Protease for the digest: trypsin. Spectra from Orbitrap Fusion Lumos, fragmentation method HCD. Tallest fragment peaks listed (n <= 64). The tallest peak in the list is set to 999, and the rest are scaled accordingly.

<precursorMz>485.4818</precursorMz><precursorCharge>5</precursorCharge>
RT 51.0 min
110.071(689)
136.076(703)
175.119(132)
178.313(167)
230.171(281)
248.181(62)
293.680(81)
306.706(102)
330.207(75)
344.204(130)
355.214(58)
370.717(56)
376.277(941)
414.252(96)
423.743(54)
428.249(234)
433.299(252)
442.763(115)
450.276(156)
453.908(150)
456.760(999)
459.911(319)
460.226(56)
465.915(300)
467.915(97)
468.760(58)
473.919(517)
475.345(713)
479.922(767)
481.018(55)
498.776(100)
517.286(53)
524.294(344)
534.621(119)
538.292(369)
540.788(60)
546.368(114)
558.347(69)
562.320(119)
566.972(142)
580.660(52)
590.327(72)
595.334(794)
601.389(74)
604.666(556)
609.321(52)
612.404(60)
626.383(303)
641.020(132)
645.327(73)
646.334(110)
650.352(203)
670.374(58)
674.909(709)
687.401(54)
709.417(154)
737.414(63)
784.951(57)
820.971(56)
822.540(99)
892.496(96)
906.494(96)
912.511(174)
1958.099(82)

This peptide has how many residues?
Its length is 17 residues.

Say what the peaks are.
110.071 is immonium H, 136.076 is immonium Y, 230.171 is cleaved tag, 293.680 is b3^2, 306.706 is y3^2, 344.204 is b4^2, 376.277 is y1, 428.249 is b6^2, 450.276 is y9^3, 456.760 is b7^2, 475.345 is y2, 534.621 is b12^3, 538.292 is b8^2, 546.368 is y7^2, 566.972 is b13^3, 604.666 is b14^3, 612.404 is y3, 626.383 is y8^2, 650.352 is b15^3, 670.374 is b4-NH3, 674.909 is y9^2, 687.401 is b4, 737.414 is int PC[Carbamidomethyl]IRPI, 784.951 is y11^2, 822.540 is y5, 906.494 is b14^2, 912.511 is b7

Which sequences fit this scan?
{"[TMT6plex]-RAETPAGYPC[Carbamidomethyl]IRPIHVK[TMT6plex]": "99%"}